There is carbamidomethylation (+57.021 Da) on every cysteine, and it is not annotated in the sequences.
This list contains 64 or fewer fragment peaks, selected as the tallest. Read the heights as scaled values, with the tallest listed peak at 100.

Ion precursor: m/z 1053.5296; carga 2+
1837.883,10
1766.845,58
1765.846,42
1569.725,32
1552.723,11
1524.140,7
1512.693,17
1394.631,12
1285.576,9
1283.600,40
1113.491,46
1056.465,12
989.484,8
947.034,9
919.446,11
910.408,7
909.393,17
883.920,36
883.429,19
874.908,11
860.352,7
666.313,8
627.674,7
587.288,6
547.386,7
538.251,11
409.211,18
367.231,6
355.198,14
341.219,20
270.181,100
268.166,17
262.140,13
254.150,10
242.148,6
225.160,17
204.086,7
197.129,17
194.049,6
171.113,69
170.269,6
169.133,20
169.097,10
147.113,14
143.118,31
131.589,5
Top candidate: AVVAPVGTQGLGFNEQEFDK
Conf.: 99%
Modified residues: none
Calculated mass: 2105.0429 Da
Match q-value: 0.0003
Order not fixed by the main ion series: A1-V2, P5-V6, T8-Q9, G10-L11, N14-E15
Marked peaks:
147.113 y1
262.140 y2
409.211 y3
538.251 y4
666.313 y5
909.393 y7
1056.465 y8
1113.491 y9
1283.600 y11
1512.693 y13
1569.725 y14
1765.846 y16
883.429 y16 2+
171.113 b2
270.181 b3
341.219 b4
1394.631 y12-NH3
874.908 y16-NH3 2+
143.118 a2
169.097 int AP
169.133 int PV-CO
197.129 int PV
254.150 int PVG
268.166 int VAP
355.198 int PVGT
1766.845 y16 iso1

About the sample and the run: Enzyme used for proteolysis: trypsin. Fragmentation by HCD; spectra measured on Q Exactive HF.